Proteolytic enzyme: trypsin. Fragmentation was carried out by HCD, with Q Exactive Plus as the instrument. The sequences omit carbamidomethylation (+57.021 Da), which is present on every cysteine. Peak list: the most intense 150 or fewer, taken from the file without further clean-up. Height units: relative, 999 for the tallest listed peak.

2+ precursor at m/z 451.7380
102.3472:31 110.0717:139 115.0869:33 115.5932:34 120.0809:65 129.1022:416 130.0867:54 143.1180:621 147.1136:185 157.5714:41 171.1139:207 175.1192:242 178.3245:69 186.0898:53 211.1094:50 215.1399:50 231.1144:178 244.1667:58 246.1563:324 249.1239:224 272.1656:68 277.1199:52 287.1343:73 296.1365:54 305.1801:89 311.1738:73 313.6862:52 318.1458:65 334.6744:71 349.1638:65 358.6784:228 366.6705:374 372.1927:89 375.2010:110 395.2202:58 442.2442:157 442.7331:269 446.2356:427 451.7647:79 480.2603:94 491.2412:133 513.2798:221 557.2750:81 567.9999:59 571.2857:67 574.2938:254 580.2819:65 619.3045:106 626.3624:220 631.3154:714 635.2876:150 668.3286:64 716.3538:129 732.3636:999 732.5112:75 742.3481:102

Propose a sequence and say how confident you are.
GLTGQAEAR - very strong, 99%

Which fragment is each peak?
y1+ 175.1192
y2+ 246.1563
y3+ 375.2010
y4+ 446.2356
y5+ 574.2938
y6+ 631.3154
y7+ 732.3636
b2+ 171.1139
b4-H2O+ 311.1738
a2+ 143.1180
a3+ 244.1667
parent-H2O++ 442.7331
LT internal 215.1399
TGQ internal 287.1343

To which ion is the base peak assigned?
What appears at m/z 732.3636 is y7+, namely the last 7 residues (TGQAEAR), charge 1+.

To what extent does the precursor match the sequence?
With a calculated m/z of 451.7381, the error comes to -0.3 ppm.

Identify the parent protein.
Ubiquitin thioesterase OTU1 (YOD1, Q5VVQ6), residues 326 to 334.

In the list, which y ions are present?
y1, y2, y3, y4, y5, y6 and y7.